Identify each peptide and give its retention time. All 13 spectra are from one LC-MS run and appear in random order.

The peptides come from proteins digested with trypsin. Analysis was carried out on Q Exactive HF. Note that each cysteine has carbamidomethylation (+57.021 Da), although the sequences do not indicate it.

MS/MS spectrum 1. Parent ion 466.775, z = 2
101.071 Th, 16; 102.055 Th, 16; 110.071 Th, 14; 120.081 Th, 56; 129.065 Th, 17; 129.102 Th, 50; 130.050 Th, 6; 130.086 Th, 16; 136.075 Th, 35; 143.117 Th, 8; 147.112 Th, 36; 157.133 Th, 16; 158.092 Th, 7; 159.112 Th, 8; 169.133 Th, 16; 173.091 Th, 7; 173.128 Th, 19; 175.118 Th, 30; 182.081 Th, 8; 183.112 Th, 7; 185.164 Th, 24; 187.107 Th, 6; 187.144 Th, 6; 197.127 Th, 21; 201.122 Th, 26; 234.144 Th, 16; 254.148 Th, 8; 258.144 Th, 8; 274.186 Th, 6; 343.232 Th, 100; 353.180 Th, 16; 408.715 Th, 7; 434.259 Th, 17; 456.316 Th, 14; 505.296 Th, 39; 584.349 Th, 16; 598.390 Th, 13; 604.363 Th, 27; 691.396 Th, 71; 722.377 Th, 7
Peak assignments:
- y1 +K, 147.112
- y2 +S, 234.144
- y4 +SL, 434.259
- y5 +A, 505.296
- y6 +V, 604.363
- y7 +S, 691.396
- b2 +AG, 129.065
- y1-H2O, 129.102
- y1-NH3, 130.086
- a2, 101.071
- GLS internal, 258.144
Possible peptides:
1. AGLSVASLSK [near certain]
Elution time: 64.4 minutes

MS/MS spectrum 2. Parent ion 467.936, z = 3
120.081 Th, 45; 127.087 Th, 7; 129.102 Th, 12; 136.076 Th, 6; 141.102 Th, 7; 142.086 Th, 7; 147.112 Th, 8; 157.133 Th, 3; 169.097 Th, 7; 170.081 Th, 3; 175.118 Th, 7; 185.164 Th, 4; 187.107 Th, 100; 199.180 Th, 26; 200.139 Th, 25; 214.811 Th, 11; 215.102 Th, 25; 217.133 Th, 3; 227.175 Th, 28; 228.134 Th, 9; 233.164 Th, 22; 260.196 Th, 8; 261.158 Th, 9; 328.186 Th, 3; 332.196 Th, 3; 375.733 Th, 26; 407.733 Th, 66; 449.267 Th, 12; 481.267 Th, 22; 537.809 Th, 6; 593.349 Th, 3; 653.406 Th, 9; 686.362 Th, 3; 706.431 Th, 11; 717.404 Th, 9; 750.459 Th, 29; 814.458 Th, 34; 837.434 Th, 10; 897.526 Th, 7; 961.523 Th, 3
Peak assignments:
- y1 +K, 147.112
- y6, 717.404
- y7 +P, 814.458
- y7++, 407.733
- y8 +F, 961.523
- y8++, 481.267
- y9++ +L, 537.809
- b2 +DV, 215.102
- b3 +I, 328.186
- y1-H2O, 129.102
- y6-CH4SO, 653.406
- y7-CH4SO, 750.459
- y7-CH4SO++, 375.733
- y8-CH4SO, 897.526
- y8-CH4SO++, 449.267
- a2, 187.107
- PA-CO internal, 141.102
- PA internal, 169.097
- IL-CO internal, 199.180
- IL internal, 227.175
- LF-CO internal, 233.164
- LF internal, 261.158
- Imm-F, 120.081
Possible peptides:
1. DVILFPAM(ox)RPVK [near certain]
Elution time: 86.4 minutes

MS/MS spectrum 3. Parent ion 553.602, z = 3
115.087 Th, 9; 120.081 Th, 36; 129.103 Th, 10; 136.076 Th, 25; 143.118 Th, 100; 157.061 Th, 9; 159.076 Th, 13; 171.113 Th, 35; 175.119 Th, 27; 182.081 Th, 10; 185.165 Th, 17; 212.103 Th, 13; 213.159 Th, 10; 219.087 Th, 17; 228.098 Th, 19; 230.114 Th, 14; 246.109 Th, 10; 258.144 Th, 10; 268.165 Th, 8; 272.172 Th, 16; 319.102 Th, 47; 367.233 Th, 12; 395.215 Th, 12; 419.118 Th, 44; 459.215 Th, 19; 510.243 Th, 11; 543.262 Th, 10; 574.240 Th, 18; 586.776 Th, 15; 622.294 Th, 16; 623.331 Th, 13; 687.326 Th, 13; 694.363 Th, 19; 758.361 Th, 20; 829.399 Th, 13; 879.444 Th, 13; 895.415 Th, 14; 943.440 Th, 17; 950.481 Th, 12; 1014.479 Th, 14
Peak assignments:
- y1 +R, 175.119
- y3 +HM(ox), 459.215
- y4 +D, 574.240
- y5 +I, 687.326
- y6 +A, 758.361
- y7 +A, 829.399
- y8 +N, 943.440
- y9 +A, 1014.479
- y10++ +A, 543.262
- y11++ +S, 586.776
- y12++ +A, 622.294
- b2 +GL, 171.113
- b3 +S, 258.144
- y3-CH4SO, 395.215
- y4-CH4SO, 510.243
- y5-CH4SO, 623.331
- y6-CH4SO, 694.363
- y8-CH4SO, 879.444
- y9-CH4SO, 950.481
- a2, 143.118
- SA internal, 159.076
- SAA-H2O internal, 212.103
- SSA-H2O internal, 228.098
- SAA internal, 230.114
- SSA internal, 246.109
Possible peptides:
1. GLSSAASAANAAIDHM(ox)R [near certain]
Elution time: 62.0 minutes

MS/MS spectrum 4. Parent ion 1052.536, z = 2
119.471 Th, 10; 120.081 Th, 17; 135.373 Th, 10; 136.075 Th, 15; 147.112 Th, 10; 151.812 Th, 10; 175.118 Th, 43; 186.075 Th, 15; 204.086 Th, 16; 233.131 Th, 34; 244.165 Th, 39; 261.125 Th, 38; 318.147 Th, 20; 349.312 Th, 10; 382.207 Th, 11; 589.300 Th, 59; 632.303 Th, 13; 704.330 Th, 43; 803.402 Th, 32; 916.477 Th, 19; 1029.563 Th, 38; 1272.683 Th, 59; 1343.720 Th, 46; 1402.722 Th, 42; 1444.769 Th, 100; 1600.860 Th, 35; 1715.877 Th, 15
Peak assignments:
- y1 +R, 175.118
- y5, 589.300
- y6 +D, 704.330
- y7 +V, 803.402
- y8 +L, 916.477
- y9 +L, 1029.563
- y12 +GSV, 1272.683
- y13 +A, 1343.720
- y14 +T, 1444.769
- y16 +GV, 1600.860
- y17 +D, 1715.877
- b2 +M(ox)L, 261.125
- b3 +G, 318.147
- a2, 233.131
Possible peptides:
1. M(ox)LGADGVTAGSVLLVDSVNNR [near certain]
Elution time: 100.4 minutes

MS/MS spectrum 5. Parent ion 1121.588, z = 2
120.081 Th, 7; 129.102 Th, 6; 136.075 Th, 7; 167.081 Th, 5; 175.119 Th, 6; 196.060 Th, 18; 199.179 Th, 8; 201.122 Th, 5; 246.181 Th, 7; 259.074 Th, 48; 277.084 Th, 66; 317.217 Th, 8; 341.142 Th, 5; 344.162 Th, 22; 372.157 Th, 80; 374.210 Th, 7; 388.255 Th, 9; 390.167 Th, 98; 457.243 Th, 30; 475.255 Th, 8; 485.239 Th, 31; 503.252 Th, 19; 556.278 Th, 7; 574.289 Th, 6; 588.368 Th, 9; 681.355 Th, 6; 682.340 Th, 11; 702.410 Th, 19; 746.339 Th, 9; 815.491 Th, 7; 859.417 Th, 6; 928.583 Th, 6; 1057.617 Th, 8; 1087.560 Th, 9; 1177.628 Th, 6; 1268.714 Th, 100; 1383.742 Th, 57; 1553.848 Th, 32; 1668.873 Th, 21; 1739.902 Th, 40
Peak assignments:
- y2 +VK, 246.181
- y3 +A, 317.217
- y4 +A, 388.255
- y6 +SL, 588.368
- y7 +N, 702.410
- y8 +L, 815.491
- y9 +L, 928.583
- y10 +E, 1057.617
- y12 +PN, 1268.714
- y13 +D, 1383.742
- y15 +GI, 1553.848
- y16 +D, 1668.873
- y17 +A, 1739.902
- b2 +EM(ox), 277.084
- b3 +L, 390.167
- b4 +I, 503.252
- b5 +A, 574.289
- b7 +DG, 746.339
- b8 +I, 859.417
- y1-H2O, 129.102
- b2-H2O, 259.074
- b3-H2O, 372.157
- b4-H2O, 485.239
- b5-H2O, 556.278
- b7-CH4SO, 682.340
- a4, 475.255
- SL internal, 201.122
- PNE internal, 341.142
- M(ox)LI internal, 374.210
- PNELLN internal, 681.355
Possible peptides:
1. EM(ox)LIADGIDPNELLNSLAAVK [near certain]
Elution time: 119.6 minutes

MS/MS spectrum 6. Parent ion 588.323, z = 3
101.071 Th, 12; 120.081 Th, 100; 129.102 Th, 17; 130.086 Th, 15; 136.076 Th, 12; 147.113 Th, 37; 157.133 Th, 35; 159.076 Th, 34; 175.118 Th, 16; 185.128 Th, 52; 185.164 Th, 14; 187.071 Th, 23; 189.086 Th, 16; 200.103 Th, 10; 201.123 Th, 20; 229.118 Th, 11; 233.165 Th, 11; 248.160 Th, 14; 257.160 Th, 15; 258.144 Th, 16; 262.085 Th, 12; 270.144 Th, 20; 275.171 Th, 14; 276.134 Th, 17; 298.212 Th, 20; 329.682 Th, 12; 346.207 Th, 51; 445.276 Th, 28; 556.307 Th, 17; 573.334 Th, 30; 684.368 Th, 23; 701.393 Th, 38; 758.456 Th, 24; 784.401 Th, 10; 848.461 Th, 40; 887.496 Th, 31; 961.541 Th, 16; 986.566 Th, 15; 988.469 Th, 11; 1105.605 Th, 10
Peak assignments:
- y1 +K, 147.113
- y2 +Q, 275.171
- y3 +A, 346.207
- y4 +V, 445.276
- y5 +Q, 573.334
- y6 +Q, 701.393
- y7 +F, 848.461
- y8 +L, 961.541
- y10 +GS, 1105.605
- b2 +IA, 185.128
- b3 +I, 298.212
- y1-H2O, 129.102
- y1-NH3, 130.086
- y2-H2O, 257.160
- y2-NH3, 258.144
- y5-NH3, 556.307
- y6-NH3, 684.368
- b8-H2O, 784.401
- a2, 157.133
- AQ internal, 200.103
- SL internal, 201.123
- NM(ox) internal, 262.085
- FQ internal, 276.134
- Imm-Q, 101.071
- Imm-F, 120.081
Possible peptides:
1. IAIVNM(ox)GSLFQQVAQK [near certain]
Elution time: 97.5 minutes

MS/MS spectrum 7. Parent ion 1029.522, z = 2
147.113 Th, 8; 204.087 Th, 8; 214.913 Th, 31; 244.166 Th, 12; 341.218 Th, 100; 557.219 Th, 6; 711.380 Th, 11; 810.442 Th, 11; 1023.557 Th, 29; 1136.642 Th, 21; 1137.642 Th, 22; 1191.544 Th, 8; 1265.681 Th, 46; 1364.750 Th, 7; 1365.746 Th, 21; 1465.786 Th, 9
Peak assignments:
- y1 +K, 147.113
- y2 +P, 244.166
- y3 +P, 341.218
- y6 +NQQ, 711.380
- y7 +V, 810.442
- y9 +NV, 1023.557
- y10 +I, 1136.642
- y11 +E, 1265.681
- y12 +V, 1364.750
- y13 +T, 1465.786
- y10 isotope, 1137.642
Possible peptides:
1. TSSSETTVEINVVNQQPPK [near certain]
Elution time: 70.9 minutes

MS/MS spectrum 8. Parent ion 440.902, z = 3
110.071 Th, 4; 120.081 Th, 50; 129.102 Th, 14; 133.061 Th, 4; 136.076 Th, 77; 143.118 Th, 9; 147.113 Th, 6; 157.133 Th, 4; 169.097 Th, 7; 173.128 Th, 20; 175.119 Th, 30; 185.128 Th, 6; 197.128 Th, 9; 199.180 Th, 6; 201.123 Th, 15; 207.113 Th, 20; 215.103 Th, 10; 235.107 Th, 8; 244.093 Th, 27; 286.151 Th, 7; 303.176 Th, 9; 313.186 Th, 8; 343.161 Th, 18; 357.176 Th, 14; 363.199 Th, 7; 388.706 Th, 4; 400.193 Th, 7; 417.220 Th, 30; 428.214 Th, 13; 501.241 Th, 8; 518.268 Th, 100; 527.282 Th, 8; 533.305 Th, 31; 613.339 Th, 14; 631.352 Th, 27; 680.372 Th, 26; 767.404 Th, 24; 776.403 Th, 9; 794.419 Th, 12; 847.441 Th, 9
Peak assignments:
- y1 +R, 175.119
- y2 +Q, 303.176
- y3 +N, 417.220
- y4 +T, 518.268
- y5 +L, 631.352
- y6 +Y, 794.419
- b2 +VD, 215.103
- b3 +Q, 343.161
- b5 +LA, 527.282
- y2-NH3, 286.151
- y3-NH3, 400.193
- y4-NH3, 501.241
- y5-H2O, 613.339
- y6-H2O, 776.403
- y6-H2O++, 388.706
- y7-H2O, 847.441
- LA-CO internal, 157.133
- LA internal, 185.128
- AY-CO internal, 207.113
- AY internal, 235.107
- DQ internal, 244.093
- QLA internal, 313.186
- DQL internal, 357.176
- DQLA internal, 428.214
- Imm-Y, 136.076
Possible peptides:
1. VDQLAYLTNQR [near certain]
Elution time: 74.2 minutes

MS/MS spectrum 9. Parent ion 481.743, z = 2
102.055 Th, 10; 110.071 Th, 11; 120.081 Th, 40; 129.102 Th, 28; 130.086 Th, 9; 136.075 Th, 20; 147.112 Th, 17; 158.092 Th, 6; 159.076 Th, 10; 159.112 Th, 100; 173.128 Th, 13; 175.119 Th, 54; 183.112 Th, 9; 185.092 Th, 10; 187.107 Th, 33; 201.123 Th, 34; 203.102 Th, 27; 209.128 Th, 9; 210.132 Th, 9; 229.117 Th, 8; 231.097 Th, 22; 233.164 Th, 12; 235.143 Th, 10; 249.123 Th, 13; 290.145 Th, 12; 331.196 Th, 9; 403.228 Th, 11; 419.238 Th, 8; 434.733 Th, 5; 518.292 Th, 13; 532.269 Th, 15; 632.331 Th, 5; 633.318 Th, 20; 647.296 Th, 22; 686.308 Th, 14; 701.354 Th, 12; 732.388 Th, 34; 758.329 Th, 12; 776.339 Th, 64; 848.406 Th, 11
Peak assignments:
- y1 +R, 175.119
- y4 +ELT, 518.292
- y5 +D, 633.318
- y6 +V, 732.388
- b2 +TE, 231.097
- y1-NH3, 158.092
- a2, 203.102
- Imm-E, 102.055
Possible peptides:
1. TEVDELTR [near certain]
Elution time: 43.3 minutes

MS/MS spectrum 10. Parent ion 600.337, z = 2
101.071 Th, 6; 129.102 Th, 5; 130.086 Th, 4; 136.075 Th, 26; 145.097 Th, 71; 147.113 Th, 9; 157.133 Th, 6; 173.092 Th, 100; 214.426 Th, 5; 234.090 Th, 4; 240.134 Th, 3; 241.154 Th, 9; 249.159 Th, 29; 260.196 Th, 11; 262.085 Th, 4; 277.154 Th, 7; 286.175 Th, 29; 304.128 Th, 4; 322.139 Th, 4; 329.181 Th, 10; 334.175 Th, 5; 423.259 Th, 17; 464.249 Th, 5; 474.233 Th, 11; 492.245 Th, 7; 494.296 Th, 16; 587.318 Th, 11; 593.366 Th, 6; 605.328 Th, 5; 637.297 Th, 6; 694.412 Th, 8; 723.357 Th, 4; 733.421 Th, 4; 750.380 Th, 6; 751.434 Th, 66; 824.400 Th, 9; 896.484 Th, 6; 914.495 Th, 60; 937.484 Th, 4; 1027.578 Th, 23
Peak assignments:
- y1 +K, 147.113
- y2 +L, 260.196
- y3 +Y, 423.259
- y4 +A, 494.296
- y5 +V, 593.366
- y6 +T, 694.412
- y7 +G, 751.434
- y8 +Y, 914.495
- y9 +L, 1027.578
- b2 +TA, 173.092
- b3 +L, 286.175
- y1-H2O, 129.102
- y1-NH3, 130.086
- y7-H2O, 733.421
- y8-H2O, 896.484
- a2, 145.097
- LY-CO internal, 249.159
- LY internal, 277.154
- YGT-H2O internal, 304.128
- YGT internal, 322.139
- GTVA internal, 329.181
- LYG internal, 334.175
- Imm-Y, 136.075
Possible peptides:
1. TALYGTVAYLK [near certain]
Elution time: 87.0 minutes

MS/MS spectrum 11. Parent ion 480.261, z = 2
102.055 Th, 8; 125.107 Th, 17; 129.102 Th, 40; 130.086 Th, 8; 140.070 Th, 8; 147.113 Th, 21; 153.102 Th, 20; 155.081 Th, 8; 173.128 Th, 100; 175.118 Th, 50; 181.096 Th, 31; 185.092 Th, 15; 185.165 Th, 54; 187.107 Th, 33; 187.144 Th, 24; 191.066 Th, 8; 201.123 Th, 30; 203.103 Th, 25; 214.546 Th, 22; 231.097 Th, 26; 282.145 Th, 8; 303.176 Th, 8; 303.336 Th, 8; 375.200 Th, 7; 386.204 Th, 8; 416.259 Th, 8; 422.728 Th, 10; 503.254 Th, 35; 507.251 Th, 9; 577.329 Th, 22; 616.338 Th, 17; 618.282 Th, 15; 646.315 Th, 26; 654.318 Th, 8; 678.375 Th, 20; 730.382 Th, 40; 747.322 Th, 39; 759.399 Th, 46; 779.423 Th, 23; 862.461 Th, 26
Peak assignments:
- y1 +R, 175.118
- y3 +QL, 416.259
- y5 +DD, 646.315
- y6 +L, 759.399
- b2 +LS, 201.123
- a2, 173.128
Possible peptides:
1. LSLDDQLR [very likely]
Probably co-isolated: TENLQAER, 2+, precursor 480.74. Ions: b2 231.097, y3 375.200, y4 503.254, y5 616.338, y6 730.382
Elution time: 28.4 minutes

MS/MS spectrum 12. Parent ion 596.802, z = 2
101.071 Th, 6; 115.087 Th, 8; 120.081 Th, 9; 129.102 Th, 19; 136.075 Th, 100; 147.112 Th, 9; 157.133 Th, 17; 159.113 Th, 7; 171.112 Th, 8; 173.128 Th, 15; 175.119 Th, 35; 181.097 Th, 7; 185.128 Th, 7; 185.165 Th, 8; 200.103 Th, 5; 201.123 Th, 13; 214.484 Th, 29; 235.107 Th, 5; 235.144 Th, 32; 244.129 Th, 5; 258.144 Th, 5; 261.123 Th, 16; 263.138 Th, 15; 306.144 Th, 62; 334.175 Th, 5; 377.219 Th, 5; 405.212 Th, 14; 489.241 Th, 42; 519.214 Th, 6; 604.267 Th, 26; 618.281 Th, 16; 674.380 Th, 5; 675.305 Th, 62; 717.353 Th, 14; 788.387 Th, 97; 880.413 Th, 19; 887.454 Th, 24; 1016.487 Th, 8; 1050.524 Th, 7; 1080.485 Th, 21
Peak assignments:
- y1 +R, 175.119
- y4 +ANE, 489.241
- y5 +D, 604.267
- y6 +A, 675.305
- y7 +L, 788.387
- y8 +V, 887.454
- y9 +Y, 1050.524
- b3 +AAY, 306.144
- b4 +V, 405.212
- a2, 115.087
- a4, 377.219
- LA-CO internal, 157.133
- LA internal, 185.128
- AY internal, 235.107
- YV-CO internal, 235.144
- YV internal, 263.138
- AYV internal, 334.175
- Imm-Y, 136.075
Possible peptides:
1. AAYVLADANER [near certain]
Elution time: 54.0 minutes

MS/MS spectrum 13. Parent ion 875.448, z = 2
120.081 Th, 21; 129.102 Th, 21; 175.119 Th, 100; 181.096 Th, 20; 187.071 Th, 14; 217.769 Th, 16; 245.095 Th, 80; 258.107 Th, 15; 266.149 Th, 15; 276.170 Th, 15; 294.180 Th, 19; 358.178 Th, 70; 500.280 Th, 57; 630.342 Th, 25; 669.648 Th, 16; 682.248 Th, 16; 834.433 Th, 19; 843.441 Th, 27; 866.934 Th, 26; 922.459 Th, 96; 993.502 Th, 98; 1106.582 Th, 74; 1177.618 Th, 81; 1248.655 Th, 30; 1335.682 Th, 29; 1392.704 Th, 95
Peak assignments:
- y1 +R, 175.119
- y4 +PID, 500.280
- y8, 922.459
- y9 +A, 993.502
- y10 +L, 1106.582
- y11 +A, 1177.618
- y12 +A, 1248.655
- y13 +S, 1335.682
- y14 +G, 1392.704
- b2 +M(ox)P, 245.095
- b3 +L, 358.178
- b2-CH4SO, 181.096
- b3-CH4SO, 294.180
- p-CH4SO++, 843.441
- p-NH3++, 866.934
Possible peptides:
1. M(ox)PLGSAALAGTTYPIDR [near certain]
Elution time: 85.9 minutes